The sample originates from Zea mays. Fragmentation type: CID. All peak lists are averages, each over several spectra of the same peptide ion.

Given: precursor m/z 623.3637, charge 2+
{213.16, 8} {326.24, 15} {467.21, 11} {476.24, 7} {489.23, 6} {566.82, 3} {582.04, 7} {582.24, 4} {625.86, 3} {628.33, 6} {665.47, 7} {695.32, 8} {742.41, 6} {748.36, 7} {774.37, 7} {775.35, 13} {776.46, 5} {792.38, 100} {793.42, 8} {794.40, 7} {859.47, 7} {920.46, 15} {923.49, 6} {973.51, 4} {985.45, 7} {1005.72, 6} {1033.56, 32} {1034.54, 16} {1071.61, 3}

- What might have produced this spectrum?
  IVLKPLDYER
Match probability: 99%

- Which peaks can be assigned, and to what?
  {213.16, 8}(b2) {326.24, 15}(b3) {467.21, 11}(y3) {476.24, 7}(unknown) {489.23, 6}(internal-PLDY) {566.82, 3}(y9++) {582.04, 7}(unknown) {582.24, 4}(y4) {625.86, 3}(unknown) {628.33, 6}(unknown) {665.47, 7}(unknown) {695.32, 8}(y5) {742.41, 6}(unknown) {748.36, 7}(unknown) {774.37, 7}(y6-H2O) {775.35, 13}(y6-NH3) {776.46, 5}(unknown) {792.38, 100}(y6) {793.42, 8}(unknown) {794.40, 7}(unknown) {859.47, 7}(unknown) {920.46, 15}(y7) {923.49, 6}(unknown) {973.51, 4}(unknown) {985.45, 7}(unknown) {1005.72, 6}(unknown) {1033.56, 32}(y8) {1034.54, 16}(y8 13C) {1071.61, 3}(b9)

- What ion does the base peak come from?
  m/z 792.38 = y6; the last 6 residues (PLDYER), charge 1+.

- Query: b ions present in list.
  b2, b3 and b9.

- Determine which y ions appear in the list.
  y3, y4, y5, y6, y7, y8 and y9.